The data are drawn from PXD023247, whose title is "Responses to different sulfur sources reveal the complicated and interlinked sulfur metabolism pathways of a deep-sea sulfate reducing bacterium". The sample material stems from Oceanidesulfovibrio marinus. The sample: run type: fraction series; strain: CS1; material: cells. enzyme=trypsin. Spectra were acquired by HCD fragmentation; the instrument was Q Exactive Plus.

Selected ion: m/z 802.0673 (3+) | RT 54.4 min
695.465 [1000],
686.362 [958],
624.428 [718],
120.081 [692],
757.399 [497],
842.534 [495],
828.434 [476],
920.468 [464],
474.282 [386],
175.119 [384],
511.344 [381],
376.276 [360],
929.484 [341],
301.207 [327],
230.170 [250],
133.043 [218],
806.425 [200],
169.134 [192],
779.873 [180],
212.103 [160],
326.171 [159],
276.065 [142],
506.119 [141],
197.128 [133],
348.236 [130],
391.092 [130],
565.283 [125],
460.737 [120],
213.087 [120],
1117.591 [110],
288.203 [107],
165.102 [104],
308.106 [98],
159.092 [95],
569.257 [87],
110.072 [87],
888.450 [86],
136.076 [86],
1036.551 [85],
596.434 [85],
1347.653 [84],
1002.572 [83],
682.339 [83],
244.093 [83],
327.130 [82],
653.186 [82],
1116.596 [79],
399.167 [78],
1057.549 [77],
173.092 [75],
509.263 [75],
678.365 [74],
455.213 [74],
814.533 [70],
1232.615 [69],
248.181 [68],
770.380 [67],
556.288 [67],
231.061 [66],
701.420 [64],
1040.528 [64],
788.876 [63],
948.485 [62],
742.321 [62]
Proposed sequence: (+229.16)-APLIAFC(+57.02)DDDQTAAPDWLR
How sure: 99%
Elemental formula: C104[13C]4H163N26[15N]O33S
Theoretical neutral mass: 2403.1732 Da
Intensity explained: 70%
Bonds covered: 16 of 18
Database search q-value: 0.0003
Neutral mass: 2403.180 Da
Order taken from the database: P2-L3, P15-D16
Marked peaks:
120.081,immonium F
133.043,immonium C(cam)
159.092,immonium W
173.092,int(TA)
175.119,y(1)+
213.087,int(PD)
230.170,cleaved tag
231.061,int(DD)
244.093,int(DQ)
276.065,int(C(+57.02)D)
288.203,y(2)+
301.207,b(1)+
308.106,int(FC(+57.02))
391.092,int(C(+57.02)DD)
399.167,int(PDW)
474.282,y(3)+
506.119,int(C(+57.02)DDD)
511.344,b(3)+
596.434,a(4)+
624.428,b(4)+
686.362,y(5)+
695.465,b(5)+
757.399,y(6)+
814.533,a(6)+
828.434,y(7)+
842.534,b(6)+
929.484,y(8)+
1002.572,b(7)+
1057.549,y(9)+
1117.591,b(8)+
1232.615,b(9)+
1347.653,b(10)+